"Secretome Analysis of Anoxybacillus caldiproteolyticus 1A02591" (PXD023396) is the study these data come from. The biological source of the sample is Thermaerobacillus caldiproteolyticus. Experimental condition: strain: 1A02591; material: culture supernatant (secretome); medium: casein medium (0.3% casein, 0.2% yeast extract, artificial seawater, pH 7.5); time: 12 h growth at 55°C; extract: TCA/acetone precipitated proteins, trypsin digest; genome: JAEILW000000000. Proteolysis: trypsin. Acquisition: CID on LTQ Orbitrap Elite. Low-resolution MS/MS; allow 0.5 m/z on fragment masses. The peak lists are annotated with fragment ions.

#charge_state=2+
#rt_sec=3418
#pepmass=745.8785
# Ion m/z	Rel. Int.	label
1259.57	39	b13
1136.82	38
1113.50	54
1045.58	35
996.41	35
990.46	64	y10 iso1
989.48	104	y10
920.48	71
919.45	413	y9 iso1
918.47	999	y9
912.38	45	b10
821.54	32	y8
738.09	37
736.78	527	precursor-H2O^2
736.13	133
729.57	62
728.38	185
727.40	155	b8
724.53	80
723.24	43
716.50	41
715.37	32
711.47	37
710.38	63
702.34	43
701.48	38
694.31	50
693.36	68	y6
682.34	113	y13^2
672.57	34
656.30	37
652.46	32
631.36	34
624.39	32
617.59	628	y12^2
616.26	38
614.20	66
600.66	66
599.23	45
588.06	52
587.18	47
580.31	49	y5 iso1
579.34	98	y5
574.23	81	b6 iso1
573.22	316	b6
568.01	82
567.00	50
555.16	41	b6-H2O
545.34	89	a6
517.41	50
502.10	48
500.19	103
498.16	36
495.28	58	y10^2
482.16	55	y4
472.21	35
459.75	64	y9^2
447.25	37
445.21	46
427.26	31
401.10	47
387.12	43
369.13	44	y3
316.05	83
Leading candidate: AGEPFAPGANPLHGR
How sure: 99%
Modified residues: none
Formula: C66H99N21O19
Theoretical neutral mass: 1489.7426 Da
Precursor error: -0.1 ppm
Explained intensity: 64%
Organism: Thermaerobacillus caldiproteolyticus
Order not shown by the fragments: A1-G2, P4-F5, G14-R15